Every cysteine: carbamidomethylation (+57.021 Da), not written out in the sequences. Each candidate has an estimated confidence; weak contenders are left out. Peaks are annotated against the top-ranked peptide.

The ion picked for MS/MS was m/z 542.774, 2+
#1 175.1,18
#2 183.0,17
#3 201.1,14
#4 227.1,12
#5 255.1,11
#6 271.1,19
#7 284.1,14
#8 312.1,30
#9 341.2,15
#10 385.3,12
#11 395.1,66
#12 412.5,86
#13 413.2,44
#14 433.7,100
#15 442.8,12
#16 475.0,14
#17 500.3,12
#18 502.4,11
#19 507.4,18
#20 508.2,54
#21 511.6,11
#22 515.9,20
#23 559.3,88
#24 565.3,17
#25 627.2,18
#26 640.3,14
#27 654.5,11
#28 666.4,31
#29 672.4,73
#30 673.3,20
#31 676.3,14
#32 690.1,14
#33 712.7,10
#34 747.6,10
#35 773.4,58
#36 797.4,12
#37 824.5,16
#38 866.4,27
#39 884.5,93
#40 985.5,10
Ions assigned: y3 341.2, y5 559.3, y6 672.4, y7 773.4, y9²⁺ 500.3, b2 183.0, b3 312.1, b4 413.2, b6 673.3, b4-H2O 395.1, b5-H2O 508.2, a4 385.3, a3 or y2 284.1
Call: [Formyl]-GPETLFAGHK
Confidence: strong
Mods: formylation on the N-terminus
Bond coverage: 7 of 9
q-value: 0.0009
Residues whose order the peaks leave open: G8-K10

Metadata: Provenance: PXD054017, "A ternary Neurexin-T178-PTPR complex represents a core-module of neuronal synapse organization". The study covers Mus musculus and Rattus norvegicus. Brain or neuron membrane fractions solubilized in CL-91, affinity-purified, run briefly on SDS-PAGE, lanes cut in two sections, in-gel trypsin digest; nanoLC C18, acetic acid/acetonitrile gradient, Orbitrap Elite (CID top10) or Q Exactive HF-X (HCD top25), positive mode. Conditions of this sample: material: brain membrane fraction; treatment: affinity purification with anti-NRX1-3; method: Orbitrap Elite, CID top10. Proteins were digested with trypsin. Spectra were acquired by CID fragmentation. MS2 resolution: low (0.5 m/z tolerance).